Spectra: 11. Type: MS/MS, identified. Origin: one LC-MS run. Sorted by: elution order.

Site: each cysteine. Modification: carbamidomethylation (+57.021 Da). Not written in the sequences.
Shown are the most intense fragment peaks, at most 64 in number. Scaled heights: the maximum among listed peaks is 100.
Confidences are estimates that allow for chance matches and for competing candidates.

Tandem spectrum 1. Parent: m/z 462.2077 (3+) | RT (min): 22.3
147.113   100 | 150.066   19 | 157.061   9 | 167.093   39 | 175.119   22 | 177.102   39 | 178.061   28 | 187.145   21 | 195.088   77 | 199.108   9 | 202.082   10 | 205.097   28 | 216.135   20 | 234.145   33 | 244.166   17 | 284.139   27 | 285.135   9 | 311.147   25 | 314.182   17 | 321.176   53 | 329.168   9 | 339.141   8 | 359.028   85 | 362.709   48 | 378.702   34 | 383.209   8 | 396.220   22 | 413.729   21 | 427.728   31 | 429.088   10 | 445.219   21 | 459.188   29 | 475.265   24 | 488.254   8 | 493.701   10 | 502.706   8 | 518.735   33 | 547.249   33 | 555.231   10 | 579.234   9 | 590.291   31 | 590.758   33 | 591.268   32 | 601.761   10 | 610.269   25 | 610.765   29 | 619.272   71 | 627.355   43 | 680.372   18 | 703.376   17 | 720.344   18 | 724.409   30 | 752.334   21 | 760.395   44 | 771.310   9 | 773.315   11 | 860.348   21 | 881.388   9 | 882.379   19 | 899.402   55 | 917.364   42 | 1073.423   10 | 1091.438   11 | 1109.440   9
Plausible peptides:
1) FGSGHFRCDSSK (0.99)
Peaks accounted for:
147.113   100 = y1 | 150.066   19 = none | 157.061   9 = none | 167.093   39 = none | 175.119   22 = none | 177.102   39 = a2 | 178.061   28 = none | 187.145   21 = none | 195.088   77 = none | 199.108   9 = none | 202.082   10 = internal GSG | 205.097   28 = b2 | 216.135   20 = y2-H2O | 234.145   33 = y2 | 244.166   17 = none | 284.139   27 = none | 285.135   9 = none | 311.147   25 = none | 314.182   17 = none | 321.176   53 = y3 | 329.168   9 = none | 339.141   8 = internal GSGH | 359.028   85 = none | 362.709   48 = none | 378.702   34 = none | 383.209   8 = none | 396.220   22 = none | 413.729   21 = none | 427.728   31 = none | 429.088   10 = none | 445.219   21 = none | 459.188   29 = none | 475.265   24 = none | 488.254   8 = none | 493.701   10 = none | 502.706   8 = none | 518.735   33 = y8++ | 547.249   33 = y9++ | 555.231   10 = none | 579.234   9 = internal FRCD | 590.291   31 = none | 590.758   33 = y10++ | 591.268   32 = none | 601.761   10 = none | 610.269   25 = y11-H2O++ | 610.765   29 = y11-NH3++ | 619.272   71 = y11++ | 627.355   43 = none | 680.372   18 = none | 703.376   17 = none | 720.344   18 = none | 724.409   30 = none | 752.334   21 = y6 | 760.395   44 = none | 771.310   9 = none | 773.315   11 = none | 860.348   21 = none | 881.388   9 = y7-H2O | 882.379   19 = y7-NH3 | 899.402   55 = y7 | 917.364   42 = none | 1073.423   10 = none | 1091.438   11 = none | 1109.440   9 = none

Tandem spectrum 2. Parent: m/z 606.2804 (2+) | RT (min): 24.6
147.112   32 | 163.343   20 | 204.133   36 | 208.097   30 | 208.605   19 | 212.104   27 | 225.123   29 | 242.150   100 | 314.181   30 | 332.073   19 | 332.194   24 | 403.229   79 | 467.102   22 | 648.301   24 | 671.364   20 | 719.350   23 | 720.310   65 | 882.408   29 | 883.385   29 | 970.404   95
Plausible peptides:
1) LQSYDSDAQGK (0.99)
Peaks accounted for:
147.112   32 = y1 | 163.343   20 = none | 204.133   36 = y2 | 208.097   30 = none | 208.605   19 = none | 212.104   27 = none | 225.123   29 = b2-NH3 | 242.150   100 = b2 | 314.181   30 = y3-H2O | 332.073   19 = none | 332.194   24 = y3 | 403.229   79 = y4 | 467.102   22 = none | 648.301   24 = none | 671.364   20 = none | 719.350   23 = none | 720.310   65 = y7 | 882.408   29 = none | 883.385   29 = y8 | 970.404   95 = y9

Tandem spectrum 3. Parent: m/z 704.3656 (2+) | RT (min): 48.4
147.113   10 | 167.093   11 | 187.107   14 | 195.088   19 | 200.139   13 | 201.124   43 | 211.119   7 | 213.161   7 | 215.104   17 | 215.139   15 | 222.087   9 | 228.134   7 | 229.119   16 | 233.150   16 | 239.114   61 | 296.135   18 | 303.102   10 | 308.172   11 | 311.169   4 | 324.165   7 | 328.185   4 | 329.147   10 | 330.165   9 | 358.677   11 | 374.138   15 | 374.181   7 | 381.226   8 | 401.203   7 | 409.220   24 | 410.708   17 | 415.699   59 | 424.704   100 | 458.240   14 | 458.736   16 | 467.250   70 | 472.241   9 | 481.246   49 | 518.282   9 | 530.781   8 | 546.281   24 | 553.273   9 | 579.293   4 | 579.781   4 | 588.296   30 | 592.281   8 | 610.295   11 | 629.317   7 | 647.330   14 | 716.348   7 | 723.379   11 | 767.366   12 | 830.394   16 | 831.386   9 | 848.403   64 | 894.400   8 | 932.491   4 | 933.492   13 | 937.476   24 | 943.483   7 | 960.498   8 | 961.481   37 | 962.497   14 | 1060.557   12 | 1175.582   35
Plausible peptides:
1) THGIHTSNIVDLT (0.99)
Peaks accounted for:
147.113   10 = none | 167.093   11 = internal HG-CO | 187.107   14 = internal VD-CO | 195.088   19 = internal HG | 200.139   13 = internal NI-CO | 201.124   43 = internal DL-CO | 211.119   7 = a2 | 213.161   7 = internal IV | 215.104   17 = internal VD | 215.139   15 = y2-H2O | 222.087   9 = none | 228.134   7 = internal NI | 229.119   16 = internal DL | 233.150   16 = y2 | 239.114   61 = b2 | 296.135   18 = b3 | 303.102   10 = none | 308.172   11 = internal HGI | 311.169   4 = none | 324.165   7 = b6++ | 328.185   4 = internal IVD | 329.147   10 = none | 330.165   9 = y3-H2O | 358.677   11 = b7-H2O++ | 374.138   15 = none | 374.181   7 = none | 381.226   8 = a4 | 401.203   7 = none | 409.220   24 = b4 | 410.708   17 = none | 415.699   59 = b8-H2O++ | 424.704   100 = b8++ | 458.240   14 = none | 458.736   16 = none | 467.250   70 = none | 472.241   9 = b9-H2O++ | 481.246   49 = b9++ | 518.282   9 = a5 | 530.781   8 = b10++ | 546.281   24 = b5 | 553.273   9 = none | 579.293   4 = b11-H2O++ | 579.781   4 = b11-NH3++ | 588.296   30 = b11++ | 592.281   8 = none | 610.295   11 = none | 629.317   7 = b6-H2O | 647.330   14 = b6 | 716.348   7 = b7-H2O | 723.379   11 = none | 767.366   12 = none | 830.394   16 = b8-H2O | 831.386   9 = none | 848.403   64 = b8 | 894.400   8 = none | 932.491   4 = none | 933.492   13 = a9 | 937.476   24 = none | 943.483   7 = b9-H2O | 960.498   8 = none | 961.481   37 = b9 | 962.497   14 = none | 1060.557   12 = b10 | 1175.582   35 = b11

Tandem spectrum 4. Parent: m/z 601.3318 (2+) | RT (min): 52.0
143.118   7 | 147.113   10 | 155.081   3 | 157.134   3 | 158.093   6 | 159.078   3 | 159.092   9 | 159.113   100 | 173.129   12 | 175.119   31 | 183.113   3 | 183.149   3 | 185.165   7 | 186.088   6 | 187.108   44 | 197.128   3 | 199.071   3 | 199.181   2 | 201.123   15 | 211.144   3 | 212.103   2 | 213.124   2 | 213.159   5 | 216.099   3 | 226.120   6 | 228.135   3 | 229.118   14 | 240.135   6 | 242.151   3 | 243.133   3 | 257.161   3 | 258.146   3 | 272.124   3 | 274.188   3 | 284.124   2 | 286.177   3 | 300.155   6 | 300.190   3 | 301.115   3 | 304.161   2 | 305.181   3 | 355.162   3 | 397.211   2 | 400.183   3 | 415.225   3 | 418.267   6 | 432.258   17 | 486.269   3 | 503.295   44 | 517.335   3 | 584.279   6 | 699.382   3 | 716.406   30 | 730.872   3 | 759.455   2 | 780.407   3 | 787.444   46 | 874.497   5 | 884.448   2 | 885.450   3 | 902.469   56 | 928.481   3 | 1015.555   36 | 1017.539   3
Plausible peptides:
1) SVLDANVAGTVR (0.99)
Peaks accounted for:
143.118   7 = none | 147.113   10 = none | 155.081   3 = none | 157.134   3 = none | 158.093   6 = y1-NH3 | 159.078   3 = internal GT | 159.092   9 = none | 159.113   100 = a2 | 173.129   12 = internal TV-CO | 175.119   31 = y1 | 183.113   3 = internal TV-H2O | 183.149   3 = none | 185.165   7 = internal VL-CO | 186.088   6 = internal AN | 187.108   44 = b2 | 197.128   3 = none | 199.071   3 = none | 199.181   2 = none | 201.123   15 = internal TV | 211.144   3 = none | 212.103   2 = none | 213.124   2 = none | 213.159   5 = internal VL | 216.099   3 = none | 226.120   6 = none | 228.135   3 = internal VAG | 229.118   14 = internal LD | 240.135   6 = internal GTV-H2O | 242.151   3 = none | 243.133   3 = none | 257.161   3 = y2-NH3 | 258.146   3 = internal GTV | 272.124   3 = none | 274.188   3 = y2 | 284.124   2 = none | 286.177   3 = none | 300.155   6 = internal LDA | 300.190   3 = b3 | 301.115   3 = internal DAN | 304.161   2 = none | 305.181   3 = none | 355.162   3 = none | 397.211   2 = b4-H2O | 400.183   3 = internal DANV | 415.225   3 = b4 | 418.267   6 = none | 432.258   17 = y4 | 486.269   3 = y5-NH3 | 503.295   44 = y5 | 517.335   3 = none | 584.279   6 = none | 699.382   3 = y7-NH3 | 716.406   30 = y7 | 730.872   3 = none | 759.455   2 = none | 780.407   3 = none | 787.444   46 = y8 | 874.497   5 = none | 884.448   2 = none | 885.450   3 = y9-NH3 | 902.469   56 = y9 | 928.481   3 = b10 | 1015.555   36 = y10 | 1017.539   3 = none

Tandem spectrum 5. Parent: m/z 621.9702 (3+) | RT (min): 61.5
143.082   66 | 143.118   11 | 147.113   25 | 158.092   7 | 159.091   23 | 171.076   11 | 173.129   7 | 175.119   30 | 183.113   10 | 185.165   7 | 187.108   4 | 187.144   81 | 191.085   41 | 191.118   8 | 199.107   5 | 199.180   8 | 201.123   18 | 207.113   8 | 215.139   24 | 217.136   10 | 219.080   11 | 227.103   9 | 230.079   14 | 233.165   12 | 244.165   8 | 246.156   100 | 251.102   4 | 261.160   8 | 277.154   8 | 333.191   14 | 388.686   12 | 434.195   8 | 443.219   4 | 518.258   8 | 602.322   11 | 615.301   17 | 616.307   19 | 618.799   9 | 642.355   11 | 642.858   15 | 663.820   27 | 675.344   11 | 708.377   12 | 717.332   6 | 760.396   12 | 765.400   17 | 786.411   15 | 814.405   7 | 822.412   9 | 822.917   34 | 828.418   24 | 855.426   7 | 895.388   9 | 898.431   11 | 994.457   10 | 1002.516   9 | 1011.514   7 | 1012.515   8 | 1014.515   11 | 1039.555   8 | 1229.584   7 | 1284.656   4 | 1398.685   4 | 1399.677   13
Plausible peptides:
1) SMDNMTVRVPEAVADAR selected as M+2 (0.90)
Peaks accounted for:
143.082   66 = none | 143.118   11 = none | 147.113   25 = none | 158.092   7 = y1-NH3 | 159.091   23 = none | 171.076   11 = none | 173.129   7 = none | 175.119   30 = y1 | 183.113   10 = none | 185.165   7 = none | 187.108   4 = none | 187.144   81 = none | 191.085   41 = a2 | 191.118   8 = none | 199.107   5 = none | 199.180   8 = none | 201.123   18 = none | 207.113   8 = none | 215.139   24 = none | 217.136   10 = none | 219.080   11 = b2 | 227.103   9 = none | 230.079   14 = none | 233.165   12 = none | 244.165   8 = none | 246.156   100 = y2 | 251.102   4 = none | 261.160   8 = none | 277.154   8 = none | 333.191   14 = none | 388.686   12 = none | 434.195   8 = none | 443.219   4 = none | 518.258   8 = none | 602.322   11 = y6 | 615.301   17 = p-H2O+++ | 616.307   19 = none | 618.799   9 = none | 642.355   11 = y12++ | 642.858   15 = y12++ M+1 | 663.820   27 = none | 675.344   11 = none | 708.377   12 = none | 717.332   6 = none | 760.396   12 = none | 765.400   17 = none | 786.411   15 = none | 814.405   7 = none | 822.412   9 = y15++ | 822.917   34 = y15++ M+1 | 828.418   24 = y8 | 855.426   7 = none | 895.388   9 = none | 898.431   11 = none | 994.457   10 = none | 1002.516   9 = none | 1011.514   7 = none | 1012.515   8 = none | 1014.515   11 = none | 1039.555   8 = none | 1229.584   7 = none | 1284.656   4 = none | 1398.685   4 = none | 1399.677   13 = none

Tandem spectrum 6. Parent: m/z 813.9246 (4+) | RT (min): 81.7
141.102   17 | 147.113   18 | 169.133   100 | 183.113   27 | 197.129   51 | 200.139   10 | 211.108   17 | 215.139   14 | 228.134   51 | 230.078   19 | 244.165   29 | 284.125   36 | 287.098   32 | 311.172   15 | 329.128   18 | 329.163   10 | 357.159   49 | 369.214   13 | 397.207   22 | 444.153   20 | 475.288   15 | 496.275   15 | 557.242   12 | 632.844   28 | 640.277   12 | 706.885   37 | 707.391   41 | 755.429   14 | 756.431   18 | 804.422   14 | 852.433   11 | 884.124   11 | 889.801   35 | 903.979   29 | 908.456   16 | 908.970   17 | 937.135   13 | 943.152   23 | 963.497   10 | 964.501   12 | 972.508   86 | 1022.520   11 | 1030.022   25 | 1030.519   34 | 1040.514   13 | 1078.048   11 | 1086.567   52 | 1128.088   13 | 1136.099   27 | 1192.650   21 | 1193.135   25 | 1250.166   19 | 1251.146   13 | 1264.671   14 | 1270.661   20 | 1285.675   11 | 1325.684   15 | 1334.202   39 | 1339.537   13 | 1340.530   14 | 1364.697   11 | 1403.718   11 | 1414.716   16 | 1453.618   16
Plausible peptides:
1) INPVCPADLVIDHSIQVDFNRRTDSLQK selected as M+2 (0.90)
Peaks accounted for:
141.102   17 = none | 147.113   18 = y1 | 169.133   100 = none | 183.113   27 = none | 197.129   51 = none | 200.139   10 = a2 | 211.108   17 = b2-NH3 | 215.139   14 = none | 228.134   51 = b2 | 230.078   19 = none | 244.165   29 = none | 284.125   36 = internal PAD | 287.098   32 = none | 311.172   15 = internal NPV | 329.128   18 = internal CPA | 329.163   10 = none | 357.159   49 = internal PVC | 369.214   13 = none | 397.207   22 = internal PADL | 444.153   20 = internal CPAD | 475.288   15 = y4 | 496.275   15 = internal PADLV | 557.242   12 = none | 632.844   28 = y10++ | 640.277   12 = internal PVCPAD | 706.885   37 = none | 707.391   41 = none | 755.429   14 = none | 756.431   18 = none | 804.422   14 = none | 852.433   11 = none | 884.124   11 = none | 889.801   35 = y23+++ | 903.979   29 = y15++ | 908.456   16 = none | 908.970   17 = none | 937.135   13 = none | 943.152   23 = y24+++ | 963.497   10 = y16-H2O++ | 964.501   12 = none | 972.508   86 = y16++ | 1022.520   11 = none | 1030.022   25 = y17++ | 1030.519   34 = y17++ M+1 | 1040.514   13 = none | 1078.048   11 = y18-NH3++ | 1086.567   52 = y18++ | 1128.088   13 = none | 1136.099   27 = y19++ | 1192.650   21 = b11 | 1193.135   25 = none | 1250.166   19 = y21++ | 1251.146   13 = none | 1264.671   14 = y10 | 1270.661   20 = none | 1285.675   11 = y22++ | 1325.684   15 = y23-NH3++ | 1334.202   39 = y23++ | 1339.537   13 = none | 1340.530   14 = none | 1364.697   11 = none | 1403.718   11 = none | 1414.716   16 = none | 1453.618   16 = none

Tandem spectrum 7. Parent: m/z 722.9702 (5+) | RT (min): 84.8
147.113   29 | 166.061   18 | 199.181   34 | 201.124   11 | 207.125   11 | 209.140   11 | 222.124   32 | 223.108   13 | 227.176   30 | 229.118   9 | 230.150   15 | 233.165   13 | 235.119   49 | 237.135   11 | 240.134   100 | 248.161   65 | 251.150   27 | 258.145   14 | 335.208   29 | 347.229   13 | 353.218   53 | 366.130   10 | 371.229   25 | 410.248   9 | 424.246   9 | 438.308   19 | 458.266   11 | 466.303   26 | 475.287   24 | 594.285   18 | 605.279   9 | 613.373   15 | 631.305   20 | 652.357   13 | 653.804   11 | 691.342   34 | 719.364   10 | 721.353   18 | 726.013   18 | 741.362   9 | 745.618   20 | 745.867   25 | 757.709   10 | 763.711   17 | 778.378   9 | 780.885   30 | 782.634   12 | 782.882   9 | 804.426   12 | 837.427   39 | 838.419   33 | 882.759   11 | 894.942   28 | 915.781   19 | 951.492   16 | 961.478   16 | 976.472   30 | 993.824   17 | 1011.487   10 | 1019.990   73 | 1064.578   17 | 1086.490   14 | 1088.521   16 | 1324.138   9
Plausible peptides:
1) EKLIFPHVELDLHSYDLGIENRDATNDQVTK selected as M+1 (0.99)
Peaks accounted for:
147.113   29 = y1 | 166.061   18 = none | 199.181   34 = internal LI-CO | 201.124   11 = internal VT | 207.125   11 = internal PH-CO | 209.140   11 = internal HV-CO | 222.124   32 = none | 223.108   13 = none | 227.176   30 = internal LI | 229.118   9 = internal VE | 230.150   15 = a2 | 233.165   13 = none | 235.119   49 = internal PH | 237.135   11 = internal HV | 240.134   100 = b2-H2O | 248.161   65 = y2 | 251.150   27 = internal LH | 258.145   14 = b2 | 335.208   29 = none | 347.229   13 = y3 | 353.218   53 = b3-H2O | 366.130   10 = internal SYD | 371.229   25 = b3 | 410.248   9 = none | 424.246   9 = b7-H2O++ | 438.308   19 = none | 458.266   11 = y4-NH3 | 466.303   26 = b4-H2O | 475.287   24 = y4 | 594.285   18 = none | 605.279   9 = none | 613.373   15 = b5-H2O | 631.305   20 = y11++ | 652.357   13 = b11-H2O++ | 653.804   11 = none | 691.342   34 = internal PHVELD | 719.364   10 = p-NH3^5 | 721.353   18 = none | 726.013   18 = y19+++ | 741.362   9 = none | 745.618   20 = none | 745.867   25 = none | 757.709   10 = none | 763.711   17 = y20+++ | 778.378   9 = none | 780.885   30 = y14++ | 782.634   12 = none | 782.882   9 = none | 804.426   12 = none | 837.427   39 = y15++ | 838.419   33 = none | 882.759   11 = y23+++ | 894.942   28 = y16++ | 915.781   19 = y24+++ | 951.492   16 = none | 961.478   16 = y25+++ | 976.472   30 = y17++ | 993.824   17 = y26+++ | 1011.487   10 = y18-NH3++ | 1019.990   73 = y18++ | 1064.578   17 = none | 1086.490   14 = none | 1088.521   16 = y19++ | 1324.138   9 = none

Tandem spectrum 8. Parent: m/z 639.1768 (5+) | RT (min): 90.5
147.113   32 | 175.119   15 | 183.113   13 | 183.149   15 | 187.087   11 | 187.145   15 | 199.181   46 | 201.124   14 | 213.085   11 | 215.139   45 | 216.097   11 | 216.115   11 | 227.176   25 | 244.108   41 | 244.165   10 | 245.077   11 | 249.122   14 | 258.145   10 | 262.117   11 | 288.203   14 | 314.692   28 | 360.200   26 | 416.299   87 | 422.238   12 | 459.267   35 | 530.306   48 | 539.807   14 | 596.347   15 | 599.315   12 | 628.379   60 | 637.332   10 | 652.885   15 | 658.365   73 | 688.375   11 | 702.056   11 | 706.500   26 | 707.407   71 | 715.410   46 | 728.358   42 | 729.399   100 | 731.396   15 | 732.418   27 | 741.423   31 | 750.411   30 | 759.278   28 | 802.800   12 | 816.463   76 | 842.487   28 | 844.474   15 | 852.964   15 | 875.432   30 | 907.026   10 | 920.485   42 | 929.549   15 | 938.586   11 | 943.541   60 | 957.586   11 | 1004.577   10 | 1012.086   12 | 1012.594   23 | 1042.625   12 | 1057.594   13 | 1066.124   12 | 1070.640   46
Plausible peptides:
1) ILIRPLYSNPPLNGARIASTILTSPDLRK selected as M+2 (0.90)
Peaks accounted for:
147.113   32 = y1 | 175.119   15 = none | 183.113   13 = none | 183.149   15 = none | 187.087   11 = none | 187.145   15 = none | 199.181   46 = a2 | 201.124   14 = none | 213.085   11 = none | 215.139   45 = none | 216.097   11 = none | 216.115   11 = none | 227.176   25 = b2 | 244.108   41 = none | 244.165   10 = none | 245.077   11 = none | 249.122   14 = none | 258.145   10 = none | 262.117   11 = none | 288.203   14 = b5-H2O++ | 314.692   28 = y5++ | 360.200   26 = none | 416.299   87 = y3 | 422.238   12 = internal NPPL | 459.267   35 = none | 530.306   48 = internal RPLY | 539.807   14 = none | 596.347   15 = none | 599.315   12 = none | 628.379   60 = y5 | 637.332   10 = none | 652.885   15 = none | 658.365   73 = none | 688.375   11 = none | 702.056   11 = none | 706.500   26 = b6 | 707.407   71 = y20+++ | 715.410   46 = y6 | 728.358   42 = none | 729.399   100 = none | 731.396   15 = none | 732.418   27 = none | 741.423   31 = none | 750.411   30 = none | 759.278   28 = none | 802.800   12 = none | 816.463   76 = y7 | 842.487   28 = none | 844.474   15 = none | 852.964   15 = none | 875.432   30 = none | 907.026   10 = y17++ | 920.485   42 = none | 929.549   15 = y8 | 938.586   11 = b8-H2O | 943.541   60 = none | 957.586   11 = none | 1004.577   10 = none | 1012.086   12 = y19++ | 1012.594   23 = y19++ M+1 | 1042.625   12 = y9 | 1057.594   13 = none | 1066.124   12 = none | 1070.640   46 = b9

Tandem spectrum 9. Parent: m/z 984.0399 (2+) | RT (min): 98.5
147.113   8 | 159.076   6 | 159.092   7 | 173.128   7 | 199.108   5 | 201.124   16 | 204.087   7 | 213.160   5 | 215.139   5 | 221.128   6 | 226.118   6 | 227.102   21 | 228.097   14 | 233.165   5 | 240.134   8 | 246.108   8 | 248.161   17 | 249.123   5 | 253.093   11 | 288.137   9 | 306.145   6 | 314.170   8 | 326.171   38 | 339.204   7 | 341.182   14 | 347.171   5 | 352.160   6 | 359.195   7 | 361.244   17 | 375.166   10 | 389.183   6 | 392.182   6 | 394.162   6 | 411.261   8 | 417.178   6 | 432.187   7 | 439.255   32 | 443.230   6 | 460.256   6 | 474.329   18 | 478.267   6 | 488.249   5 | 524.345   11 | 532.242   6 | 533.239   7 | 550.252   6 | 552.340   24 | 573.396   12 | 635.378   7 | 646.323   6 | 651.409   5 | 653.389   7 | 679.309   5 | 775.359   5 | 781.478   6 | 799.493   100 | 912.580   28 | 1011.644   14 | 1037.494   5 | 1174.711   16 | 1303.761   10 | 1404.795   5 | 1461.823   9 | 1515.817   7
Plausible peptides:
1) LSGTFGTEYVIPEVLLTK (0.99)
Peaks accounted for:
147.113   8 = y1 | 159.076   6 = internal GT | 159.092   7 = none | 173.128   7 = a2 | 199.108   5 = internal PE-CO | 201.124   16 = b2 | 204.087   7 = none | 213.160   5 = internal VI | 215.139   5 = internal LT | 221.128   6 = internal TF-CO | 226.118   6 = none | 227.102   21 = internal PE | 228.097   14 = internal SGT-H2O | 233.165   5 = none | 240.134   8 = b3-H2O | 246.108   8 = internal SGT | 248.161   17 = y2 | 249.123   5 = internal TF | 253.093   11 = none | 288.137   9 = internal GTF-H2O | 306.145   6 = internal GTF | 314.170   8 = none | 326.171   38 = internal PEV | 339.204   7 = none | 341.182   14 = b4-H2O | 347.171   5 = none | 352.160   6 = none | 359.195   7 = b4 | 361.244   17 = y3 | 375.166   10 = none | 389.183   6 = none | 392.182   6 = internal EYV | 394.162   6 = internal TEY | 411.261   8 = none | 417.178   6 = none | 432.187   7 = none | 439.255   32 = internal VIPE | 443.230   6 = none | 460.256   6 = none | 474.329   18 = y4 | 478.267   6 = none | 488.249   5 = b5-H2O | 524.345   11 = none | 532.242   6 = none | 533.239   7 = none | 550.252   6 = none | 552.340   24 = internal PEVLL | 573.396   12 = y5 | 635.378   7 = none | 646.323   6 = b7-H2O | 651.409   5 = none | 653.389   7 = internal PEVLLT | 679.309   5 = none | 775.359   5 = b8-H2O | 781.478   6 = y7-H2O | 799.493   100 = y7 | 912.580   28 = y8 | 1011.644   14 = y9 | 1037.494   5 = b10-H2O | 1174.711   16 = y10 | 1303.761   10 = y11 | 1404.795   5 = y12 | 1461.823   9 = y13 | 1515.817   7 = none

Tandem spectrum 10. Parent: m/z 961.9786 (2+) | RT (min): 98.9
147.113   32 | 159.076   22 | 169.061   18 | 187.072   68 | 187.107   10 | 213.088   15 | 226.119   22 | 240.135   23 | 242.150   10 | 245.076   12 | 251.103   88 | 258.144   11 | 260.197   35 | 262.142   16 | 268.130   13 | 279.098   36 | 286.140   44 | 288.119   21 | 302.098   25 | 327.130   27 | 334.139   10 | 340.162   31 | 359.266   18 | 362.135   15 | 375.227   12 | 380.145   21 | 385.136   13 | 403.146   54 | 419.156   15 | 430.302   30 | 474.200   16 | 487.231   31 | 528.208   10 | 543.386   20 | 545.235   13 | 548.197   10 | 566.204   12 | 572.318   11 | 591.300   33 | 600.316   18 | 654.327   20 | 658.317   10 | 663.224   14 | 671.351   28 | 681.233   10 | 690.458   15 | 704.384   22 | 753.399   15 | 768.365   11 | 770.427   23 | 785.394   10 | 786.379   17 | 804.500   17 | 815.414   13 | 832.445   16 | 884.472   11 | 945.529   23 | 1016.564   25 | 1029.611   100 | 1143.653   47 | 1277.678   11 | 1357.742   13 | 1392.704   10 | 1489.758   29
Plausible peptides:
1) EGVFPDNFALQISELDK selected as M+1 (0.99)
Peaks accounted for:
147.113   32 = y1 | 159.076   22 = a2 | 169.061   18 = b2-H2O | 187.072   68 = b2 | 187.107   10 = none | 213.088   15 = none | 226.119   22 = none | 240.135   23 = none | 242.150   10 = none | 245.076   12 = none | 251.103   88 = none | 258.144   11 = a3 | 260.197   35 = none | 262.142   16 = y2 | 268.130   13 = b3-H2O | 279.098   36 = none | 286.140   44 = b3 | 288.119   21 = none | 302.098   25 = none | 327.130   27 = internal PDN | 334.139   10 = none | 340.162   31 = none | 359.266   18 = none | 362.135   15 = none | 375.227   12 = y3 | 380.145   21 = none | 385.136   13 = none | 403.146   54 = none | 419.156   15 = none | 430.302   30 = none | 474.200   16 = internal FPDN | 487.231   31 = none | 528.208   10 = none | 543.386   20 = none | 545.235   13 = internal PDNFA | 548.197   10 = none | 566.204   12 = none | 572.318   11 = none | 591.300   33 = y5 | 600.316   18 = none | 654.327   20 = none | 658.317   10 = internal PDNFAL | 663.224   14 = none | 671.351   28 = none | 681.233   10 = none | 690.458   15 = none | 704.384   22 = y6 | 753.399   15 = none | 768.365   11 = none | 770.427   23 = none | 785.394   10 = none | 786.379   17 = none | 804.500   17 = none | 815.414   13 = y7-NH3 | 832.445   16 = y7 | 884.472   11 = none | 945.529   23 = y8 | 1016.564   25 = y9 | 1029.611   100 = none | 1143.653   47 = none | 1277.678   11 = y11 | 1357.742   13 = none | 1392.704   10 = y12 | 1489.758   29 = y13

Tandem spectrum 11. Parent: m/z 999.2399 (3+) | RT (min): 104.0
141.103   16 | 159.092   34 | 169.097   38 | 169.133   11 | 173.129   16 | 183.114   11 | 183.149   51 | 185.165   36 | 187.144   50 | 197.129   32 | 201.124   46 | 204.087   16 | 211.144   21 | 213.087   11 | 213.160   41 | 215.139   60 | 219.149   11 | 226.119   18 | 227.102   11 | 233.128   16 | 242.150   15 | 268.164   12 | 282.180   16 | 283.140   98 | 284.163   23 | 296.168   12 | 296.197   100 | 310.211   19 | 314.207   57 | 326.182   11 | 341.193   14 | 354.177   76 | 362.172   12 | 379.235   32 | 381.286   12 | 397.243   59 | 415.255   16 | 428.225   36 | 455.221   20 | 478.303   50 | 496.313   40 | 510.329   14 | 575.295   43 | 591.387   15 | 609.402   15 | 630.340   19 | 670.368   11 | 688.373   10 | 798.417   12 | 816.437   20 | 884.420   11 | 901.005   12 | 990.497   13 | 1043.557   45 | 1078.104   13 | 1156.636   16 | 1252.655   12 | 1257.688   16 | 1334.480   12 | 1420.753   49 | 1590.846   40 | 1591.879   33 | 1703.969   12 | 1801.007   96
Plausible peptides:
1) VLTISILTPANAPIGLYTLNLQIFSHGK selected as M+1 (0.99)
Peaks accounted for:
141.103   16 = none | 159.092   34 = none | 169.097   38 = none | 169.133   11 = none | 173.129   16 = none | 183.114   11 = none | 183.149   51 = none | 185.165   36 = a2 | 187.144   50 = none | 197.129   32 = none | 201.124   46 = none | 204.087   16 = none | 211.144   21 = none | 213.087   11 = none | 213.160   41 = b2 | 215.139   60 = none | 219.149   11 = none | 226.119   18 = none | 227.102   11 = none | 233.128   16 = none | 242.150   15 = none | 268.164   12 = internal PIG | 282.180   16 = internal API | 283.140   98 = internal PAN | 284.163   23 = none | 296.168   12 = none | 296.197   100 = b3-H2O | 310.211   19 = none | 314.207   57 = b3 | 326.182   11 = none | 341.193   14 = y3 | 354.177   76 = internal PANA | 362.172   12 = none | 379.235   32 = none | 381.286   12 = none | 397.243   59 = none | 415.255   16 = internal LTIS | 428.225   36 = y4 | 455.221   20 = none | 478.303   50 = none | 496.313   40 = b5-H2O | 510.329   14 = none | 575.295   43 = y5 | 591.387   15 = none | 609.402   15 = b6-H2O | 630.340   19 = none | 670.368   11 = y6-H2O | 688.373   10 = y6 | 798.417   12 = y7-H2O | 816.437   20 = y7 | 884.420   11 = none | 901.005   12 = y16++ | 990.497   13 = none | 1043.557   45 = y9 | 1078.104   13 = none | 1156.636   16 = y10 | 1252.655   12 = none | 1257.688   16 = y11 | 1334.480   12 = none | 1420.753   49 = y12 | 1590.846   40 = y14 | 1591.879   33 = none | 1703.969   12 = y15 | 1801.007   96 = y16

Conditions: Sample from Equus caballus. Peptides were generated by digestion with trypsin. Fragmentation was carried out by HCD.